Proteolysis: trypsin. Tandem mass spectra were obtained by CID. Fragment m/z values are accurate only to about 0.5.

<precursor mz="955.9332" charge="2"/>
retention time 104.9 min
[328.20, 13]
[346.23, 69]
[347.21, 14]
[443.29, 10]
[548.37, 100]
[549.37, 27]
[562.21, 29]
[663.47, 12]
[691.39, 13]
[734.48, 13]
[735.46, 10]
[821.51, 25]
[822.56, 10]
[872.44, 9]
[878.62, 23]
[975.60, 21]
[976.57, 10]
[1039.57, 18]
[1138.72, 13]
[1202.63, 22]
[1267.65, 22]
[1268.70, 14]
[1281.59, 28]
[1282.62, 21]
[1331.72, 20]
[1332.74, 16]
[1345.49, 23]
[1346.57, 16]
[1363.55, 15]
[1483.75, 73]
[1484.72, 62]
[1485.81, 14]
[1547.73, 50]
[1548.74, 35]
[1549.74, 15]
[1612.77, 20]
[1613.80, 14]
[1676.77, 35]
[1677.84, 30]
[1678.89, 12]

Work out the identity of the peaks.
  548.37 y4
  663.47 y5 +D
  734.48 y6 +A
  821.51 y7 +S
  1039.57 y9 +M[Oxidation]A
  1202.63 y10 +Y
  1331.72 y11 +E
  1547.73 y13 +TD
  1676.77 y14 +E
  872.44 b7
  1363.55 b12
  878.62 y15-H2O^2
  346.23 b3-H2O
  562.21 b5-H2O
  691.39 b6-H2O
  1345.49 b12-H2O
  549.37 y4 isotope
  822.56 y7 isotope
  1332.74 y11 isotope
  1346.57 b12-H2O isotope
  1548.74 y13 isotope
  1677.84 y14 isotope

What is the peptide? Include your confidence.
HPETDEYM[Oxidation]ASADLFLR, almost certain

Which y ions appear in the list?
y4, y5, y6, y7, y9, y10, y11, y13 and y14.

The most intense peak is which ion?
The peak at m/z 548.37 belongs to y4, i.e. the last 4 residues (LFLR), charge 1+.

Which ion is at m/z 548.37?
It is y4 at m/z 548.37: the last 4 residues (LFLR), charge 1+.

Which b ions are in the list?
b7 and b12.